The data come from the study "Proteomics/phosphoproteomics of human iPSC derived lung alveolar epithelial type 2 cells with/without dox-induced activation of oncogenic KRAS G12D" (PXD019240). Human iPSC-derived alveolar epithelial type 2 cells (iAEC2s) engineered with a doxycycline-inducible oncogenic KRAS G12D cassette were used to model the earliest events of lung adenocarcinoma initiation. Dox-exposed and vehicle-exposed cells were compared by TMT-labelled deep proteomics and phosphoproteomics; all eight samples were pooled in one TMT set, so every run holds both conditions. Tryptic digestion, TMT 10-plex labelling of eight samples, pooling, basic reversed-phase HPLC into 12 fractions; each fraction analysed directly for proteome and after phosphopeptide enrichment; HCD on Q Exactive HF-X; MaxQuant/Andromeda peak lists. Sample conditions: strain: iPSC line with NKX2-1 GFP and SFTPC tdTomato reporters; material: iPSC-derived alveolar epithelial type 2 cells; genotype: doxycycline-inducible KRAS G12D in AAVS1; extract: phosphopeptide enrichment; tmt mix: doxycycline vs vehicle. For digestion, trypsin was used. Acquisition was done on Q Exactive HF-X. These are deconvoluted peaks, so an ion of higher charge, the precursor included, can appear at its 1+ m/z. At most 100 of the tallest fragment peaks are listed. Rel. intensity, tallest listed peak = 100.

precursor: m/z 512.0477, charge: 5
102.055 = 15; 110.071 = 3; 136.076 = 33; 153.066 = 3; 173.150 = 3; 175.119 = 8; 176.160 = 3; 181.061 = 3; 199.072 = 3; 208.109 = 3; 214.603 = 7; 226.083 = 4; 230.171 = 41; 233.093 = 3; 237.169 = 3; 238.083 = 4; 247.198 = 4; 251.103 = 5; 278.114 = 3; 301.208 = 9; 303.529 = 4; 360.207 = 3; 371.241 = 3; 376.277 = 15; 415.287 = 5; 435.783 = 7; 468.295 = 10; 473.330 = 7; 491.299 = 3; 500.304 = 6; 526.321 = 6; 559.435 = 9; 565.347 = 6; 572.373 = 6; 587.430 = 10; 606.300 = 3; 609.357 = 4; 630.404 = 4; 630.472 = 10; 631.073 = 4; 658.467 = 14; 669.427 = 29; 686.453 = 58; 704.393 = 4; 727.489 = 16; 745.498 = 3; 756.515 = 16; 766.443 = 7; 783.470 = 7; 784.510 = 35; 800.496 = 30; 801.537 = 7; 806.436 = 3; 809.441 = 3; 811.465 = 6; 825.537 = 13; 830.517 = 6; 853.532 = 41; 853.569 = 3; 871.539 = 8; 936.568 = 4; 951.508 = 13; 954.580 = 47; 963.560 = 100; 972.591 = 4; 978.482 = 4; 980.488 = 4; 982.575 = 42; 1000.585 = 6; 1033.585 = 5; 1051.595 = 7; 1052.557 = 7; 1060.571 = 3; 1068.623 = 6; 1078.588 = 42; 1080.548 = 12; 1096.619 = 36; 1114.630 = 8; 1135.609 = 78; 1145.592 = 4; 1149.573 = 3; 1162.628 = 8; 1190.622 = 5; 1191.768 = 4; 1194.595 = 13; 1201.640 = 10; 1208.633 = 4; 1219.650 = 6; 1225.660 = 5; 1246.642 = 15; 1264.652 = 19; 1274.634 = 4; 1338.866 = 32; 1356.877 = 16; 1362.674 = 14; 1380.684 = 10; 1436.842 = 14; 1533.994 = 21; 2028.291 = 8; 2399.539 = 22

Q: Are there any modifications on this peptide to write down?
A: Yes, it bears a TMT 6/10/11-plex tag on the N-terminus, a TMT 6/10/11-plex tag on K1, phosphorylation on S3, phosphorylation on S5 and a TMT 6/10/11-plex tag on K16.

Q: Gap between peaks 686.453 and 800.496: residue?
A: The difference is 114.043, which corresponds to asparagine (N), residue mass 114.043.

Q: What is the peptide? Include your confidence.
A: (tmt)-K(tmt)AS(ph)GS(ph)ENEGDYNPGRK(tmt), probability 0.99

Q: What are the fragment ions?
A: y1+ +K(tmt) 376.277, y4+ +PGR 686.453, y5+ +N 800.496, y6+ +Y 963.560, y7+ +D 1078.588, y8+ +G 1135.609, y9+ +E 1264.652, b1+ +(tmt)-K(tmt) 587.430, b2+ +A 658.467, y3-NH3+ 572.373, y4-NH3+ 669.427, y5-NH3+ 783.470, y7-H2O+ 1060.571, y9-H2O+ 1246.642, b3-H3PO4+ 727.489, b4-H3PO4+ 784.510, b5-H3PO4+ 951.508, b6-H3PO4+ 1080.548, b7-H3PO4+ 1194.595, a1+ 559.435, a2+ 630.472, int(YN) 278.114, immonium E 102.055, immonium Y 136.076, whole tag 230.171